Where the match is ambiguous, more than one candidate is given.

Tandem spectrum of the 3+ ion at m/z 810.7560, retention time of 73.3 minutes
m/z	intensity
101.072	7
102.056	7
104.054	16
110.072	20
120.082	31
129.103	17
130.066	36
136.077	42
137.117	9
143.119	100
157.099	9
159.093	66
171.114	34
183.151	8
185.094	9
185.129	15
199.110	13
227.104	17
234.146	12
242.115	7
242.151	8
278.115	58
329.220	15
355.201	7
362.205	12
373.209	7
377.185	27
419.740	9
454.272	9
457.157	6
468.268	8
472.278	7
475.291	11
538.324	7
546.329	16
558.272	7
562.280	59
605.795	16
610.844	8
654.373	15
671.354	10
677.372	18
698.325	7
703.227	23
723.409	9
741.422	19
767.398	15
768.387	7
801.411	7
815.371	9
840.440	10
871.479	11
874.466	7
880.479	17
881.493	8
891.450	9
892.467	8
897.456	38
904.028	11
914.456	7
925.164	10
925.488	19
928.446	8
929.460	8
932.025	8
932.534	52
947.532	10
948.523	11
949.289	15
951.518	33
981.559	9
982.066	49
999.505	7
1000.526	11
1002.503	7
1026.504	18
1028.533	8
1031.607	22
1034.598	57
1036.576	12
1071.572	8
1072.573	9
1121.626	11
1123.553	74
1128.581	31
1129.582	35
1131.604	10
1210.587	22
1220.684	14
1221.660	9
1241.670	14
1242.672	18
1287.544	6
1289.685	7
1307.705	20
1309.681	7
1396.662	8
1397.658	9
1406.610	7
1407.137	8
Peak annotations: 234.146 y_2 +SK; 362.205 y_3 +Q; 475.291 y_4 +L; 546.329 y_5 +A; 677.372 y_6 +M; 840.440 y_7 +Y; 897.456 y_8 +G; 1026.504 y_9 +E; 1123.553 y_10 +P; 562.280 y_10 2+; 1210.587 y_11 +S; 605.795 y_11 2+; 1396.662 y_12 +W; 329.220 b_3 +KVT; 741.422 b_7; 419.740 b_8 2+ +P; 468.268 b_9 2+ +P; 1034.598 b_10 +V; 1220.684 b_11 +W; 610.844 b_11 2+; 1307.705 b_12 +S; 767.398 b_14 2+ +PE; 129.103 y_1-H2O; 723.409 b_7-H2O; 1289.685 b_12-H2O; 101.072 immonium Q; 102.056 immonium E; 104.054 immonium M; 136.077 immonium Y; 159.093 immonium W; 1397.658 y_12 M+1
Interpretation: KVTPIDSPPVWSPEGYMALQSK
Certainty: confident, 99%
Other possibilities: n/a
Mods: none
Chemical formula: C111H172N26O33S
Theoretical neutral mass: 2429.2301 Da
Error: +6.6 ppm
Intensity explained: 38%
Backbone bonds with an ion: 15 of 21
Observed mass: 2429.246 Da

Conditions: The specimen is from Homo sapiens. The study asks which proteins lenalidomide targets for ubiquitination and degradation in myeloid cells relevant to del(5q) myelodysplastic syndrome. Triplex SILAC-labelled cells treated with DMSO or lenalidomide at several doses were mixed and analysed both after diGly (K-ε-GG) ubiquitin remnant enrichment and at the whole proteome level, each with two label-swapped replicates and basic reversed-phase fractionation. Recorded for this sample: extract: whole proteome; method: triplex SILAC (light/medium/heavy), basic reversed-phase fractionation, Q Exactive; silac mix: light DMSO, medium lenalidomide 1 uM, heavy lenalidomide 10 uM; fraction: 17. Peptides were produced with trypsin as the protease. The technique used to fragment the peptides was HCD.